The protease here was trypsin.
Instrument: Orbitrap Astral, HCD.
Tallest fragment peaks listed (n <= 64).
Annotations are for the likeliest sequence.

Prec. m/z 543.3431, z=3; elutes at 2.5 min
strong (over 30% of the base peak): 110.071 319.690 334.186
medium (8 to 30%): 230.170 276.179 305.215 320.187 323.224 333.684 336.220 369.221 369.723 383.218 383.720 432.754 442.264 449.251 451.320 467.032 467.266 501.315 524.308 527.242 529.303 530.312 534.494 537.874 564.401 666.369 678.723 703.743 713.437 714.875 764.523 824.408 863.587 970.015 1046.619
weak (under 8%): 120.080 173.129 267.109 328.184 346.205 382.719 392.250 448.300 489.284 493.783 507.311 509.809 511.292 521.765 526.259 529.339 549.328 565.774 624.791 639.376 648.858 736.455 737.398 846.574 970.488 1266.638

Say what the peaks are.
y1 +K(+304.21) = 451.320 | y2 +L = 564.401 | y4 +SL = 764.523 | y5 +V = 863.587 | b1 +(+304.21)-S = 392.250 | b2 +H = 529.303 | b3 +H = 666.369 | b3++ = 333.684 | b4++ +V = 383.218 | b5++ +V = 432.754 | y5-NH3 = 846.574 | b2-H2O = 511.292 | b6-H2O++ = 467.266 | b7-H2O = 1046.619 | a2 = 501.315 | imm(H) = 110.071 | whole tag = 305.215

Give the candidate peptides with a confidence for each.
(+304.21)-SHHVVSLLK(+304.21) [99%]